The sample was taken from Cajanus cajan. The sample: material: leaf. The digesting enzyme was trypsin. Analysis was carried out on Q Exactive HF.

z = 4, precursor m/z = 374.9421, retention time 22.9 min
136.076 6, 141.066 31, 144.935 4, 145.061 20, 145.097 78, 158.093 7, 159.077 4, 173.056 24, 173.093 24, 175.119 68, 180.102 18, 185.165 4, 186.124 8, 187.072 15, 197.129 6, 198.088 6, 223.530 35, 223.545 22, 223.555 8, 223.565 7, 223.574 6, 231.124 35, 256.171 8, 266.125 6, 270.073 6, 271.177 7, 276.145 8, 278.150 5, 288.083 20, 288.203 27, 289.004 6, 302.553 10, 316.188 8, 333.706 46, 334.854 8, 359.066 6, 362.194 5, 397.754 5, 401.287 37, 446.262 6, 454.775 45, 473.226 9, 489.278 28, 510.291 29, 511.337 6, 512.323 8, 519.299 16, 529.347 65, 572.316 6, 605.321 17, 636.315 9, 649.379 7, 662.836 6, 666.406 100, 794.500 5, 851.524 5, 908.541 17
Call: TADGDEGGKHQLIR, 0.99
Mods: none | Molecular formula: C61H101N21O23 | Monoisotopic mass: 1495.7379 Da | Precursor error: +0.9 ppm | Backbone bonds with an ion: 11 of 13 | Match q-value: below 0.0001 | From protein: 23 kDa subunit of oxygen evolving system of photosystem II (KK1_005944, A0A151U238) | Taxon: Cajanus cajan | Measured neutral mass: 1495.739 Da | Order not fixed by the main ion series: T1-A2, G4-D5
Peak annotations: 145.061 (internal-DG-CO); 145.097 (a2); 158.093 (y1-NH3); 159.077 (internal-AD-CO); 173.056 (internal-DG); 173.093 (b2); 175.119 (y1); 186.124 (internal-GK); 187.072 (internal-AD); 266.125 (internal-HQ); 271.177 (y2-NH3); 288.083 (internal-DGD); 288.203 (y2); 333.706 (y5 2+); 397.754 (y6 2+); 401.287 (y3); 446.262 (y8-NH3 2+); 454.775 (y8 2+); 510.291 (y9-H2O 2+); 511.337 (y4-H2O); 512.323 (y4-NH3); 519.299 (y9 2+); 529.347 (y4); 605.321 (y11 2+); 649.379 (y5-NH3); 662.836 (y12 2+); 666.406 (y5); 794.500 (y6); 851.524 (y7); 908.541 (y8)